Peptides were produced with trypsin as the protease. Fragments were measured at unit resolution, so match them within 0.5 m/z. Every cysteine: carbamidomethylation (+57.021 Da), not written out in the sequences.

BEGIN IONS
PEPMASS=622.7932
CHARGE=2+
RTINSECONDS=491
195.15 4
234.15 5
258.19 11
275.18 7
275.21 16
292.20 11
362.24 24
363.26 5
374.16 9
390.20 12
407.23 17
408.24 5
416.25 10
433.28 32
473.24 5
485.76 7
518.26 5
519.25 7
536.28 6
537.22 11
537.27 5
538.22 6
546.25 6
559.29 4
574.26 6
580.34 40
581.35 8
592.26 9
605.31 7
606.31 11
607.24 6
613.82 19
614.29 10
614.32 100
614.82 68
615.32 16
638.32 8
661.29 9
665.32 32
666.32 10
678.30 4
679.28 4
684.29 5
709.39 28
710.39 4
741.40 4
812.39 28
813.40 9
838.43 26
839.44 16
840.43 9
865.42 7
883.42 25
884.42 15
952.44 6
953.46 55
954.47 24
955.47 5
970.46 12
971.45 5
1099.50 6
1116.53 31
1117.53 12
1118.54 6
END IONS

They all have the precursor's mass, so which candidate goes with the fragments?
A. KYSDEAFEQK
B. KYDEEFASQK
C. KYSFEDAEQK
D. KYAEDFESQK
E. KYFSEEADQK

Option B: KYDEEFASQK. Matching the b and y ions to the spectrum gives 7 for A, 16 for B, 7 for C, 11 for D and 7 for E.

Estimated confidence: near certain
Fragment ions: y2-NH3 (258.19), y2 or b2-NH3 (275.21), b2 (292.20), y3 (362.24), y3 iso1 (363.26), b3-NH3 (390.20), b3 (407.23), b3 iso1 (408.24), y4-NH3 (416.25), y4 (433.28), b8 2+ (485.76), b4-H2O (518.26), b4-NH3 (519.25), b4 (536.28), y5 (580.34), y5 iso1 (581.35), precursor-H2O 2+ (613.82), b5 (665.32), b5 iso1 (666.32), y6 (709.39), y6 iso1 (710.39), b6 (812.39), b6 iso1 (813.40), y7 (838.43), y7 iso1 (839.44), b7-H2O (865.42), b7 (883.42), b7 iso1 (884.42), b8-H2O (952.44), y8 (953.46), y8 iso1 (954.47), b8 (970.46), b8 iso1 (971.45), y9-NH3 (1099.50), y9 (1116.53), y9 iso1 (1117.53)